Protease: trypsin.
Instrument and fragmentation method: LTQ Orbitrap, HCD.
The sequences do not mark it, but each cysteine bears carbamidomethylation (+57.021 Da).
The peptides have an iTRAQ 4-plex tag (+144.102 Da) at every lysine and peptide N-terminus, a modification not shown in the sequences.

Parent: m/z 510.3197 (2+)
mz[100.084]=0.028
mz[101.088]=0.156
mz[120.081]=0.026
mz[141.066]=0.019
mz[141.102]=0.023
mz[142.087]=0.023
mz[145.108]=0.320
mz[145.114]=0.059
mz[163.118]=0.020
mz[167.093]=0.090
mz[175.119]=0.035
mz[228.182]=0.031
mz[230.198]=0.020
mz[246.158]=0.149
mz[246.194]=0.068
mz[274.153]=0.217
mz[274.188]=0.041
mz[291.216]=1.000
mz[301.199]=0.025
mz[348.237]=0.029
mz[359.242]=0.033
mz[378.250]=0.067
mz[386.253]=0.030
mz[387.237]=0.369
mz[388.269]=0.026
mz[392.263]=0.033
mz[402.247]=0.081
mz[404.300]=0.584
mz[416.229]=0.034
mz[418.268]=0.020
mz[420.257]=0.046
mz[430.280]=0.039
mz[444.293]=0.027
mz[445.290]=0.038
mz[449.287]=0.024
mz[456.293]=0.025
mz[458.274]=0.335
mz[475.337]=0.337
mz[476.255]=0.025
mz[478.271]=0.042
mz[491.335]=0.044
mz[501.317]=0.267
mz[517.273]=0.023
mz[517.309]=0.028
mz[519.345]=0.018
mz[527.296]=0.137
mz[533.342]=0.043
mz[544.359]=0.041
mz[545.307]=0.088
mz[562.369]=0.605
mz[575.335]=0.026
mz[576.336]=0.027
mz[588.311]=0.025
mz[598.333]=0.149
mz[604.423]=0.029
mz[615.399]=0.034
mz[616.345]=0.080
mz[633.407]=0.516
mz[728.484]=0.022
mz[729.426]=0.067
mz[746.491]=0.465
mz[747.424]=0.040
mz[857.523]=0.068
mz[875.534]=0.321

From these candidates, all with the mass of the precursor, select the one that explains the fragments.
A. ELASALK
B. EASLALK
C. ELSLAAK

A (ELASALK). Tally of matched b and y ions: 12 for A, 8 for B and 6 for C.

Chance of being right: 0.99
What each peak is: 291.216 is y1; 404.300 is y2; 475.337 is y3; 562.369 is y4; 633.407 is y5; 746.491 is y6; 274.153 is b1; 387.237 is b2; 458.274 is b3; 545.307 is b4; 616.345 is b5; 729.426 is b6; 274.188 is y1-NH3; 544.359 is y4-H2O; 615.399 is y5-H2O; 728.484 is y6-H2O; 527.296 is b4-H2O; 598.333 is b5-H2O; 246.158 is a1; 359.242 is a2; 430.280 is a3; 517.309 is a4; 501.317 is precursor-H2O^2+; 145.108 is whole tag